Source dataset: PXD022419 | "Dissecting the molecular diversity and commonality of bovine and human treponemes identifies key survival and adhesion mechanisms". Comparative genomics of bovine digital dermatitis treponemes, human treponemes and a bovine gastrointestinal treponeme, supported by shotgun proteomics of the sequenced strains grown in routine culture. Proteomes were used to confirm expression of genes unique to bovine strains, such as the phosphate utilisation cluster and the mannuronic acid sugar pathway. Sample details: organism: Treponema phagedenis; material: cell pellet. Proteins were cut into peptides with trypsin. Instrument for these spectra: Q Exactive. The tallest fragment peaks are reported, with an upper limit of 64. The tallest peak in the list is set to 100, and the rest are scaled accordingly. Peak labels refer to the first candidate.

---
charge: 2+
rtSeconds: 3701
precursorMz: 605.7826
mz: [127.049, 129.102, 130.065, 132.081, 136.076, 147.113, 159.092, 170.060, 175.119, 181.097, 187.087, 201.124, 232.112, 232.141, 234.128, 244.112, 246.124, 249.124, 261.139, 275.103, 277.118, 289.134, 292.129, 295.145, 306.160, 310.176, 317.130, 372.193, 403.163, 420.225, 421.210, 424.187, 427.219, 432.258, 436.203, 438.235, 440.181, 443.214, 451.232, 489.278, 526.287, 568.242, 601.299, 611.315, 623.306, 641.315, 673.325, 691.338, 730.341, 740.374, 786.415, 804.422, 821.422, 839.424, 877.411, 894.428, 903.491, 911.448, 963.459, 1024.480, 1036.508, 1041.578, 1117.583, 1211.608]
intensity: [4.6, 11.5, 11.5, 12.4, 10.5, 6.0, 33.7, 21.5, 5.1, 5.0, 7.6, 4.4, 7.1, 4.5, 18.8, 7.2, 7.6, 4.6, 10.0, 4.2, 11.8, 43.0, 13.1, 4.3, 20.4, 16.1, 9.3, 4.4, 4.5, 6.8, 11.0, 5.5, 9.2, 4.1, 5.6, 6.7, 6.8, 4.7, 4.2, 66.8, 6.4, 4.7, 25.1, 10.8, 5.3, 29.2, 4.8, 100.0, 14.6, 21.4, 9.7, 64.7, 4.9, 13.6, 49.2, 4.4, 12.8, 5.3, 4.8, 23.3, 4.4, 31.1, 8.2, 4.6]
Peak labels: 129.102 y1-18; 136.076 imm Y; 147.113 y1; 159.092 imm W; 306.160 a2; 310.176 y2; 420.225 y3-18; 421.210 y3-17; 424.187 int(FFE); 438.235 y3; 440.181 int(FEY); 568.242 int(FEYQ); 601.299 y4; 730.341 y5; 877.411 y6; 1024.480 y7
Best match: WFFEYQYK
Estimated confidence: confident
Elemental formula: C63H75N11O14; Monoisotopic mass: 1209.5495 Da; Explained intensity: 27%; Bond coverage: 7 of 7; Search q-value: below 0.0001; From protein: ABC transporter, substrate-binding protein, family 3 (TPHV1_150011, A0A0B7GR98); Residues: 263-270; Measured neutral mass: 1209.551 Da
Apparently also in the isolation window: GNPTVEVDVVLSDGSLGR [z=3] - 175.119 y1; 232.141 y2; 432.258 y4; 489.278 y5; 691.338 y7; 804.422 y8; 903.491 y9; 911.448 b9; 1117.583 y11